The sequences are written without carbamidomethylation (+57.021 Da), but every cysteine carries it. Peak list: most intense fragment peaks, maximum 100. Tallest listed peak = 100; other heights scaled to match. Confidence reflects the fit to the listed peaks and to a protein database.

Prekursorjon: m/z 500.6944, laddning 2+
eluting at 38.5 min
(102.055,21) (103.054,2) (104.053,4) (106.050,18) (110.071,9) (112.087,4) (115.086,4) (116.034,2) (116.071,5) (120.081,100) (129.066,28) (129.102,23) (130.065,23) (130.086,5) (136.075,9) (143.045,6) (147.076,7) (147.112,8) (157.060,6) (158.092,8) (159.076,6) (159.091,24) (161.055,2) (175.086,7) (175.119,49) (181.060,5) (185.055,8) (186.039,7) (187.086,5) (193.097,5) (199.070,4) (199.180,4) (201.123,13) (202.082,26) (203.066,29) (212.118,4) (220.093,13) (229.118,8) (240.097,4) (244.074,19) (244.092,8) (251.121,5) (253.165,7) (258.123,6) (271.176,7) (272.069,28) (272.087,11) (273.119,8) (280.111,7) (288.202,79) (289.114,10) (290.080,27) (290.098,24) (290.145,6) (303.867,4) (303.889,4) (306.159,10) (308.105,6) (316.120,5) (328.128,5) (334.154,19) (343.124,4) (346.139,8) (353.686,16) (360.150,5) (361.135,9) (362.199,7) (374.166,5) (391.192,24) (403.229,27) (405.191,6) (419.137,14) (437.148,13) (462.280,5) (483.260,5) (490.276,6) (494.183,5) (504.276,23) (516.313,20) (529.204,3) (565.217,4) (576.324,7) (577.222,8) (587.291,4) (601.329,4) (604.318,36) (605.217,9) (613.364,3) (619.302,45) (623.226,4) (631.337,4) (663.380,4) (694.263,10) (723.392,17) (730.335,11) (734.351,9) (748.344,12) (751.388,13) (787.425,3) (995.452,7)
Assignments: 106.050 y1 +S, 220.093 y2 +N, 290.080 b2 +EC, 437.148 b3 +F, 623.226 b4 +W, 694.263 b5 +A, 202.082 y2-18, 203.066 y2-17, 289.114 y3-18, 290.098 y3-17, 360.150 y4-18, 361.135 y4-17, 272.069 b2-18, 419.137 b3-18, 605.217 b4-18, 102.055 a1, 273.119 int. ASN, 405.191 int. FWA, 494.183 int. CFW, 565.217 int. CFWA, 120.081 F immonium, 159.091 W immonium
Rank 1: ECFWASNS (confidence 99%)
Modifications: only the fixed ones
Calculated mass: 999.3756 Da
Precursor error: -1.4 ppm
From protein: Molybdopterin synthase catalytic subunit (MOCS2, O96007)
Observed mass: 999.374 Da

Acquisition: organism=Homo sapiens. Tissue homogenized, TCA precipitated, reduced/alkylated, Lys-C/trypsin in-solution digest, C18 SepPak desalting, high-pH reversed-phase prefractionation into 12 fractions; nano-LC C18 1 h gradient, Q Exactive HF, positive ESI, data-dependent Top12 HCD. The sample: material: right atrium biopsy; clinical group: mitral valve regurgitation; fraction: 12. Proteins were subjected to digestion with trypsin. Method used for fragmentation: HCD.